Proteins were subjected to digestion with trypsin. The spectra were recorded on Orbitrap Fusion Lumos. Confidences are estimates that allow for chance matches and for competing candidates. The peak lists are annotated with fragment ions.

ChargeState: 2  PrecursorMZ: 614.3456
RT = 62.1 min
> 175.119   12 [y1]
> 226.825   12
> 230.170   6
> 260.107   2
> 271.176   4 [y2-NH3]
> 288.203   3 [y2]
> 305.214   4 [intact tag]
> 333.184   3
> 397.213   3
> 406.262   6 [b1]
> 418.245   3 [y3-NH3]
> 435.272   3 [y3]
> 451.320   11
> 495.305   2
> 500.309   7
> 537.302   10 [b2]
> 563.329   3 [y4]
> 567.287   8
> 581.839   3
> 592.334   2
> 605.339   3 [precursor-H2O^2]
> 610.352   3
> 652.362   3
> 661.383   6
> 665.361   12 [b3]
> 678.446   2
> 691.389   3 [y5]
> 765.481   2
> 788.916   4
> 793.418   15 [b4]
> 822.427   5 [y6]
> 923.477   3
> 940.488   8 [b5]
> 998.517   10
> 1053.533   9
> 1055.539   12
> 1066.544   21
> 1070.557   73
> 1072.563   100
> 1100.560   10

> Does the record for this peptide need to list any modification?
Yes, this peptide carries a TMTpro tag on the N-terminus.

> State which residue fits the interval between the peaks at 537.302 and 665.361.
The observed gap, 128.059, agrees with the residue mass of glutamine (Q), 128.059.

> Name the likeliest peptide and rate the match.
{"(+304.21)-TMQQFLR": 0.99}